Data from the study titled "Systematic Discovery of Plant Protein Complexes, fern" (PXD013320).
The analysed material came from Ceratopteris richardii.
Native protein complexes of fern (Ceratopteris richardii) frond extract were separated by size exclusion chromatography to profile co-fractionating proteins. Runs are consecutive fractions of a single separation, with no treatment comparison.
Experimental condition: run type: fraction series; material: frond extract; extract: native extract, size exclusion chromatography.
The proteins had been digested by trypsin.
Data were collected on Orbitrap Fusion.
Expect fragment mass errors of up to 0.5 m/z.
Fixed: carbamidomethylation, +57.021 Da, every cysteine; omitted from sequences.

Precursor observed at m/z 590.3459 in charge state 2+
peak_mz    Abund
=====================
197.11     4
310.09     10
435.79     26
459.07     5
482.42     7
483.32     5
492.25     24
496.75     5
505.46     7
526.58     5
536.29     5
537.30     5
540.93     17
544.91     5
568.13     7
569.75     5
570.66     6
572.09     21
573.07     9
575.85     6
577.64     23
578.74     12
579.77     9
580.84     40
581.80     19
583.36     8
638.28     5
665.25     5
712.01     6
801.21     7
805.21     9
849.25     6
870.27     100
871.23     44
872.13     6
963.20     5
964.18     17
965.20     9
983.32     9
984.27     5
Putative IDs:
  VPIPTNVLNGR, probability 90%
Mods: none | Monoisotopic mass: 1178.6772 Da | Error: +0.1 ppm | Intensity explained: 54% | Cleavages seen: 4 of 10 | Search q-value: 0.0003 | Species: Ceratopteris richardii | Measured neutral mass: 1178.677 Da | Residues the ladder does not order: P4-V7, L8-R11
Peak labels:
y(4) 459.07
y(8) 870.27
y(8)++ 435.79
y(9) 983.32
y(9)++ 492.25
y(10)++ 540.93
b(2) 197.11
b(3) 310.09
p-H2O++ 580.84
y(8) isotope 871.23
y(9) isotope 984.27